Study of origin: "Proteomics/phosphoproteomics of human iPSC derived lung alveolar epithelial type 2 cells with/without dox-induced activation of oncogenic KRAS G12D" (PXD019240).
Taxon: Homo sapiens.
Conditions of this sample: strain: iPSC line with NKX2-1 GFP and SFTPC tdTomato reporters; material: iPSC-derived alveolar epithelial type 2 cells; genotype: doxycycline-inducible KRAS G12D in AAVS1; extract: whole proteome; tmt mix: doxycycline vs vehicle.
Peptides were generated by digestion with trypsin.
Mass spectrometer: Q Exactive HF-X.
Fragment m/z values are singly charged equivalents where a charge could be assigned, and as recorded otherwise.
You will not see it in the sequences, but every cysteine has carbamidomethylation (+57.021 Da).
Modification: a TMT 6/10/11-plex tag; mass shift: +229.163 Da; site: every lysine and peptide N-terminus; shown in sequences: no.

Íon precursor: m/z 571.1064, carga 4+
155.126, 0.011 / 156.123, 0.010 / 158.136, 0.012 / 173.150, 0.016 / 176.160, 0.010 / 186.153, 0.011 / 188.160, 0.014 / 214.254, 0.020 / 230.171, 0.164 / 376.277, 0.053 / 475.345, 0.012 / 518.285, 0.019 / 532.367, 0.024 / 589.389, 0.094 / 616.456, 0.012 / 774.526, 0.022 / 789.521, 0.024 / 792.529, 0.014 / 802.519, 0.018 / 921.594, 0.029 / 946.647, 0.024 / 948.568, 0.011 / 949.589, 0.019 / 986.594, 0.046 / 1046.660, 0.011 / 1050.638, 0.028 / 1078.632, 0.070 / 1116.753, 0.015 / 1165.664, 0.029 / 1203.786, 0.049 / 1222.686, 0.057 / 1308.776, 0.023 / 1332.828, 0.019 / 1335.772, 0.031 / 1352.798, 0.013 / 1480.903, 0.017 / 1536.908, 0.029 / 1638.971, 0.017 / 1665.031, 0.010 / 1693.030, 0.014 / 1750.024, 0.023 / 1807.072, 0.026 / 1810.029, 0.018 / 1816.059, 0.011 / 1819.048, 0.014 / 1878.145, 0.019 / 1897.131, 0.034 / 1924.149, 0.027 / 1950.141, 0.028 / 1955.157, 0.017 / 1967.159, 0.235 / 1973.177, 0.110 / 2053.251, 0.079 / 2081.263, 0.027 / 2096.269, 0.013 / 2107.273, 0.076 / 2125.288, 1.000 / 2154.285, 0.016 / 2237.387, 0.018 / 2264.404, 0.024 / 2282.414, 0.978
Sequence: GKGTFESGLKGGVK (99%)
Mods: only the fixed ones; Formula: C92[13C]16H181N21[15N]4O27; Precursor mass error: -0.5 ppm; Explained intensity: 21%; Backbone bonds with an ion: 10 of 13; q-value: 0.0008; Organism: Homo sapiens; Neutral mass: 2280.396 Da
Matched peaks: 376.277 y1; 475.345 y2; 532.367 y3; 589.389 y4; 946.647 y5; 1116.753 y7; 1203.786 y8; 1332.828 y9; 802.519 b4; 949.589 b5; 1078.632 b6; 1165.664 b7; 1222.686 b8; 1335.772 b9; 1693.030 b10; 1807.072 b12; 616.456 a2; 774.526 a4; 921.594 a5; 1050.638 a6; 1665.031 a10; 230.171 tag ion